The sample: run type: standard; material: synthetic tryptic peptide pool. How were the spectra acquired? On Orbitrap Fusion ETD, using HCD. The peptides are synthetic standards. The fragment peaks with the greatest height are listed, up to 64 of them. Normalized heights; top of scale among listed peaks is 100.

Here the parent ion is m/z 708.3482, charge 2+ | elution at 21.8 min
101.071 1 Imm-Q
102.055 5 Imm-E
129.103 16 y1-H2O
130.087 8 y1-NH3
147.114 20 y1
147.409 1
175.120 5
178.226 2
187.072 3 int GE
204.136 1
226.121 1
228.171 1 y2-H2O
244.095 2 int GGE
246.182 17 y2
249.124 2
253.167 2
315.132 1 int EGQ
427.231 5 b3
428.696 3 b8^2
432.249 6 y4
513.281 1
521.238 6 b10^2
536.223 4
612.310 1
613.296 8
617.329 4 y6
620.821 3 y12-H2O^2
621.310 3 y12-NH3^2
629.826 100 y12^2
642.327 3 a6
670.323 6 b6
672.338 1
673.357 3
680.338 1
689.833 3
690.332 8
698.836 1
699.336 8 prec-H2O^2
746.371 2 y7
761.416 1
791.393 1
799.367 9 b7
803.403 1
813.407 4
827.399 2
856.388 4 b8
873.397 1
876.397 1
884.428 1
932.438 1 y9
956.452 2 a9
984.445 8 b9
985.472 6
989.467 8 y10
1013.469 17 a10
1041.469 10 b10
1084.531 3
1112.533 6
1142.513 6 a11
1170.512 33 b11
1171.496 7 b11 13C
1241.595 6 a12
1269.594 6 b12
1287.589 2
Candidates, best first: {"[Acetyl]-DLRGGEEGQGEVK": "moderate"}
Measured neutral mass: 1414.682 Da